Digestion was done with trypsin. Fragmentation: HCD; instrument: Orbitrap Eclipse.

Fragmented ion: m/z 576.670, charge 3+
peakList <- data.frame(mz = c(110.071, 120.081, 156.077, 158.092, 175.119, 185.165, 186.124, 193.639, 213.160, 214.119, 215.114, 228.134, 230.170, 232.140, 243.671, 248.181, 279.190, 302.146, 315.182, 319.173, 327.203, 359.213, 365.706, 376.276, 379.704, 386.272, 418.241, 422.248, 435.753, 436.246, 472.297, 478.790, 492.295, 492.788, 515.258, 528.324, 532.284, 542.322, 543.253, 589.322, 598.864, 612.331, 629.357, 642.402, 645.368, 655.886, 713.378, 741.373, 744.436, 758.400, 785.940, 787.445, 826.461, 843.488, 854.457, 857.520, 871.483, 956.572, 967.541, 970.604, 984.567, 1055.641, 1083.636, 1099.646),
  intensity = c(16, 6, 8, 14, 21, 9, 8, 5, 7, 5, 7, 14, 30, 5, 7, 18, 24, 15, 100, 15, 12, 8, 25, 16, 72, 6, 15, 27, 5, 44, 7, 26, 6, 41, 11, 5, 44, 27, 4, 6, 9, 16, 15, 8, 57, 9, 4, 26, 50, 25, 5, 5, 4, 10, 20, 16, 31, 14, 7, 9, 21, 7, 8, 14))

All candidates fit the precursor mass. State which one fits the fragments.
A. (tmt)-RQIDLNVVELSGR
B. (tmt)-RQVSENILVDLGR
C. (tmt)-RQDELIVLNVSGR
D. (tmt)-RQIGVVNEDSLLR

C
Looking at matched b and y ions, we get 5 for A, 4 for B, 24 for C and 3 for D.

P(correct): 99%
Ion assignments:
ion	m/z
y1-NH3	158.092
y1	175.119
int. IV-CO	185.165
int. NV-CO	186.124
b1++	193.639
int. IV	213.160
int. NV	214.119
y2-NH3	215.114
int. LN	228.134
intact tag	230.170
y2	232.140
y3-NH3	302.146
b3++	315.182
y3	319.173
int. VLN	327.203
b4++	379.704
b1	386.272
y4	418.241
b5++	436.246
b6++	492.788
y5-NH3	515.258
y5	532.284
b7++	542.322
b8++	598.864
b3-NH3	612.331
b3	629.357
y6	645.368
b9++	655.886
b4-NH3	741.373
y7	744.436
b4	758.400
a5	843.488
b5-NH3	854.457
y8	857.520
b5	871.483
a6	956.572
b6-NH3	967.541
y9	970.604
b6	984.567
a7	1055.641
b7	1083.636
y10	1099.646